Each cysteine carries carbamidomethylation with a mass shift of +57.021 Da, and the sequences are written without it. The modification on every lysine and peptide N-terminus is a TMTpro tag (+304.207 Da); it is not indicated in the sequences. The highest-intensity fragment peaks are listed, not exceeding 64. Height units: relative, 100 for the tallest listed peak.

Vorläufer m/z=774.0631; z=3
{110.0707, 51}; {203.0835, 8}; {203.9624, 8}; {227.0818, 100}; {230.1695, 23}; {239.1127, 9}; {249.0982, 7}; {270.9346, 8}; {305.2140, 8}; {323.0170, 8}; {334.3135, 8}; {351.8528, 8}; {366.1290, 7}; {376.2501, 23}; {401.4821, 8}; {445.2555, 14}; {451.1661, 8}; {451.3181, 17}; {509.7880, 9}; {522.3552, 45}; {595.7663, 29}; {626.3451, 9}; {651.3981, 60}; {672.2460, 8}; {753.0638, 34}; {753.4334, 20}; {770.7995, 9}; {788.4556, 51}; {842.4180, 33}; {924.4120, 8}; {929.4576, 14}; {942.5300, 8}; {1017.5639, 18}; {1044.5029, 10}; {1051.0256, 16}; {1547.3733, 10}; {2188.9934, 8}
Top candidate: AYSTDSNM(+15.99)LGATHEAK [very high]
Chemical formula: C86[13C]14H160N22[15N]4O34S
Calculated monoisotopic mass: 2319.1662 Da
Matched intensity: 50%
Cleavages seen: 10 of 15
Measured neutral mass: 2319.167 Da
Order taken from the database: Y2-S3, T4-D5, N7-L9, G10-A11
Matched peaks: y3 (651.3981) | y4 (788.4556) | imm. H (110.0707) | y2 (522.3552) | b5 (842.4180) | b1 (376.2501) | y7 (1017.5639) | y1 (451.3181) | y5++ (445.2555) | b6 (929.4576) | b3 (626.3451) | int TH (239.1127) | y6-H2O (942.5300) | tag ion (305.2140)

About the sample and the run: Digested with trypsin. Data acquired on Orbitrap Exploris 480. These are deconvoluted peaks, so an ion of higher charge, the precursor included, can appear at its 1+ m/z.